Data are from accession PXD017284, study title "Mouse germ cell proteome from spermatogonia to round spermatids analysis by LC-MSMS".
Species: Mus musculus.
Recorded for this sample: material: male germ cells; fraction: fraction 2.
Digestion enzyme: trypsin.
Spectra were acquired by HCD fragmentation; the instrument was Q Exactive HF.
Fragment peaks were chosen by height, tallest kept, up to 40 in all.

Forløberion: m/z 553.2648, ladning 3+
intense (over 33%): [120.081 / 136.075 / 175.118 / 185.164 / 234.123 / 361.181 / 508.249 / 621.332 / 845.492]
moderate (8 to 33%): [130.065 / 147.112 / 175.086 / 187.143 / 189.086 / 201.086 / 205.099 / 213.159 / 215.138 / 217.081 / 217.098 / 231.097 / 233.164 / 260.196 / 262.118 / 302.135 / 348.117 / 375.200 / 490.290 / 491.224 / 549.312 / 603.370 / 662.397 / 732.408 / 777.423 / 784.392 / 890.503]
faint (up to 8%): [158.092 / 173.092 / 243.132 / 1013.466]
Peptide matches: {"IVAETMDNYLFGER": "99%"}
Modified residues: none
Elemental formula: C73H112N18O24S
Monoisotopic mass: 1656.7818 Da
Intensity explained: 55%
Cleavages seen: 7 of 13
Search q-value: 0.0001
Neutral mass: 1656.773 Da
Order taken from the database: I1-V2, A3-M6, D7-N8, G12-E13
Annotated peaks: y1 at 175.12; y3 at 361.18; y4 at 508.25; y5 at 621.33; y6 at 784.39; y8 at 1013.47; b2 at 213.16; y1-NH3 at 158.09; y4-NH3 at 491.22; a2 at 185.16; int AE-CO at 173.09; int AE at 201.09; int ET at 231.10; int AET at 302.14; imm(F) at 120.08; imm(Y) at 136.08
Apparently also in the isolation window: NFLELTELK, charge 2, m/z 553.81; its peaks: y1 at 147.11; y2 at 260.20; b2 at 262.12; b3 at 375.20; y5 at 603.37; y6 at 732.41; y7 at 845.49